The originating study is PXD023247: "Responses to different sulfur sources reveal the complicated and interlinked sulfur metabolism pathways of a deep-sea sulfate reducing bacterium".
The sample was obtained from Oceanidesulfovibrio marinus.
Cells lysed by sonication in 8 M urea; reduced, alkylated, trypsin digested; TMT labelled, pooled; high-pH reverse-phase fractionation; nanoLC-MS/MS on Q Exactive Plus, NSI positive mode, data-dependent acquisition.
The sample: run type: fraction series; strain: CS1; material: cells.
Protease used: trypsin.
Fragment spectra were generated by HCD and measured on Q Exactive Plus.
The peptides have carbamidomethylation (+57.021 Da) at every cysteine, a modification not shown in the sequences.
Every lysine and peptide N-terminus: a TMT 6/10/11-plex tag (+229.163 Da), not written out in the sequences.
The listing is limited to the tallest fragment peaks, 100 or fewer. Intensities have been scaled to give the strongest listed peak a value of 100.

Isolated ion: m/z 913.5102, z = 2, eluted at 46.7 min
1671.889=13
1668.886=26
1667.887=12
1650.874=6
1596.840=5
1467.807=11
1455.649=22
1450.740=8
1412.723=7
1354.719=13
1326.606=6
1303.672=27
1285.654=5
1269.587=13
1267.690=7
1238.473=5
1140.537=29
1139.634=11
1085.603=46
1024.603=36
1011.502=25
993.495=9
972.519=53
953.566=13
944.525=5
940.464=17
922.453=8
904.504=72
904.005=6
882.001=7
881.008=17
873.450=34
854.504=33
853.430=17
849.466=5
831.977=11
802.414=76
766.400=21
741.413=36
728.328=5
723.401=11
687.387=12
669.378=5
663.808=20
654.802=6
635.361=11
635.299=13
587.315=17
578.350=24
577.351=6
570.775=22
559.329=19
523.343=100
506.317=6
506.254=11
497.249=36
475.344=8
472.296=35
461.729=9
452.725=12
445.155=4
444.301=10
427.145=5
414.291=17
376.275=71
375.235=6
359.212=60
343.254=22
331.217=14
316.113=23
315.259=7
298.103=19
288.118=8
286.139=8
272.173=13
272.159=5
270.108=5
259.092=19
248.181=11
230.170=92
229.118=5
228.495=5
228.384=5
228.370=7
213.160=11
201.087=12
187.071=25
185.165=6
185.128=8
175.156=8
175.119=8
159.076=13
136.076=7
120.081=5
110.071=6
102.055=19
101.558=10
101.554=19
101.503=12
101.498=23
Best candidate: LAPGFSADFSEVK (prob. 90%)
Mods: only the fixed ones
Precursor error: +1.7 ppm
Intensity explained: 18%
Neutral mass: 1825.006 Da
Identified fragments:
102.055 → immonium E
120.081 → immonium F
230.170 → whole tag
315.259 → a1
343.254 → b1
376.275 → y1
414.291 → b2
475.344 → y2
904.504 → parent-H2O^2
1412.723 → y11
1450.740 → b12